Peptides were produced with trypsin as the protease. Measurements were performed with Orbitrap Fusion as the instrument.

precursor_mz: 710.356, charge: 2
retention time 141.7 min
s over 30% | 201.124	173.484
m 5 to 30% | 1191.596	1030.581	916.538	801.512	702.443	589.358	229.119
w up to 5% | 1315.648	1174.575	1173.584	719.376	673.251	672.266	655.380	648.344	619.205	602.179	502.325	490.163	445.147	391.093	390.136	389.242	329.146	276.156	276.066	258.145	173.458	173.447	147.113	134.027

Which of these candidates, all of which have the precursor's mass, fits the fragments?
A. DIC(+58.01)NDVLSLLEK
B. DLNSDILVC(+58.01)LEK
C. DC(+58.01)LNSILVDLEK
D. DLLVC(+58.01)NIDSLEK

Answer: A
Number of matched b and y ions: 13 for A, 5 for B, 6 for C and 5 for D.

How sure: 99%
Ion assignments: a_2 201.124; y_10 1191.596; y_6 702.443; y_5 589.358; y_9 1030.581; y_7 801.512; y_8 916.538; b_2 229.119; y_10-NH3 1174.575; C(+58.01)ND internal 391.093; y_3 389.242; y_4 502.325; y_2 276.156; b_5 619.205; C(+58.01)NDV internal 490.163; b_3 390.136; y_1 147.113; C(+58.01)N internal 276.066; b_5-NH3 602.179; y_2-H2O 258.145; y_10-H2O 1173.584; NDV internal 329.146